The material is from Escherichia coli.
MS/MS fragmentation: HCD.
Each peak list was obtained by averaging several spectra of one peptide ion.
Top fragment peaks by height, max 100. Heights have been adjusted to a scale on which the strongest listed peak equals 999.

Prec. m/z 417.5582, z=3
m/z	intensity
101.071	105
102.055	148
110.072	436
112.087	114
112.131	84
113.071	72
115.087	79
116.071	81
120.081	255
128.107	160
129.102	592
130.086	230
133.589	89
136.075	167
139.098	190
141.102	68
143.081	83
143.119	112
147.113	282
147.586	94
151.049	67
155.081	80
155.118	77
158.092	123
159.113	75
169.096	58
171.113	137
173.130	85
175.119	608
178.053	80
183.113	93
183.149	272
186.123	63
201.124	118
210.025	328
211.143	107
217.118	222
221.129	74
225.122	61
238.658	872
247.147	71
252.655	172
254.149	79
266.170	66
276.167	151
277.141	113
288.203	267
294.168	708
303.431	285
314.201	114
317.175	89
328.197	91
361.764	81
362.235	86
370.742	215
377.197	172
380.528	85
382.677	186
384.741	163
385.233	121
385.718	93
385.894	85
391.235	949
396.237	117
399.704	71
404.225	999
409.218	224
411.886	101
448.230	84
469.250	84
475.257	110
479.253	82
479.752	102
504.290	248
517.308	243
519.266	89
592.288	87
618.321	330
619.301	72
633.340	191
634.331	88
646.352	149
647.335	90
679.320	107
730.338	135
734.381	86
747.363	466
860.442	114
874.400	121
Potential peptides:
* RHPLENSELR | 99%
Calculated monoisotopic mass: 1249.6527 Da
Share of listed intensity explained: 25%
Bond coverage: 6 of 9
Fragment annotation:
Imm-E 102.055
Imm-H 110.072
Imm-R-NH3 112.087
b2++ 147.586
y1-NH3+ 158.092
y1+ 175.119
b4++ 252.655
a2+ 266.170
b2-NH3+ 277.141
y2+ 288.203
b2+ 294.168
b5++ 317.175
prec-NH3+++ 411.886
y8++ 479.253
b4+ 504.290
y5+ 618.321
b5+ 633.340
y7+ 860.442